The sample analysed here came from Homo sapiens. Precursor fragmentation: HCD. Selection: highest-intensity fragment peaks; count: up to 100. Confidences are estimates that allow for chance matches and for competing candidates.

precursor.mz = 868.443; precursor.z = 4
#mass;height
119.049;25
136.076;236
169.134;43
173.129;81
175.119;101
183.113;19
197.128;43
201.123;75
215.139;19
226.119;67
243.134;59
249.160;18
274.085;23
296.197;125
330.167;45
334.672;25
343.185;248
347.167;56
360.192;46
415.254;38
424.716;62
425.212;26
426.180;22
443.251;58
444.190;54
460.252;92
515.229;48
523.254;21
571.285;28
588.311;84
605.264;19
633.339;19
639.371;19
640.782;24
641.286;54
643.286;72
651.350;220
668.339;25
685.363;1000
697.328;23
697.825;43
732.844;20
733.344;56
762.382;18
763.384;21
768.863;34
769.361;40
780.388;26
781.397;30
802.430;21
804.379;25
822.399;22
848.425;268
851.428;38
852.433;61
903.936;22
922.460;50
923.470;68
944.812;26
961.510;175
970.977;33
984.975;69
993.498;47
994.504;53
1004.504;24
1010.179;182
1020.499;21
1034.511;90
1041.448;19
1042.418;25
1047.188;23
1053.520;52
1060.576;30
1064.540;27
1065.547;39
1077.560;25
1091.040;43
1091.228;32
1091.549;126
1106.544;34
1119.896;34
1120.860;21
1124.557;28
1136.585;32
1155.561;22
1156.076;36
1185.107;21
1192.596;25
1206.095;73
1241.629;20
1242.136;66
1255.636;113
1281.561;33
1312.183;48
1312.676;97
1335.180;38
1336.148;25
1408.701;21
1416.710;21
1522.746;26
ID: LSLEPVYWNSANKRFQAEGGYVLYPQIGDR
Conf.: 0.99
Also possible: none close
PTMs: none
Chemical formula: C159H236N42O46
Calculated monoisotopic mass: 3469.7419 Da
Bonds covered: 16 of 29
Protein's organism: Homo sapiens
Order not shown by the fragments: L3-E4, P5-V6, S10-G20, G28-D29
Fragment assignments: immonium Y at 136.076; int(PV-CO) at 169.134; a2 at 173.129; y1 at 175.119; b2-H2O at 183.113; int(PV) at 197.128; b2 at 201.123; int(LE-CO) at 215.139; int(PQ) at 226.119; int(LE) at 243.134; b3-H2O at 296.197; int(SLE) at 330.167; y6-NH3 2+ at 334.672; y6 2+ at 343.185; y3 at 347.167; int(PVY) at 360.192; a4 at 415.254; y7 2+ at 424.716; b4 at 443.251; y4 at 460.252; y5-NH3 at 571.285; y5 at 588.311; b6 at 639.371; y6-NH3 at 668.339; y6 at 685.363; b7 at 802.430; y7 at 848.425; y24 3+ at 944.812; y8 at 961.510; b17-NH3 2+ at 994.504; b26 3+ at 1004.504; y26 3+ at 1010.179; y9 at 1060.576; y29 3+ at 1119.896; b20 2+ at 1124.557; y21 2+ at 1185.107; b21 2+ at 1206.095; y22 2+ at 1242.136; b22 2+ at 1255.636; b23 2+ at 1312.183; b23 2+ M+1 at 1312.676; y23 2+ at 1335.180; y24 2+ at 1416.710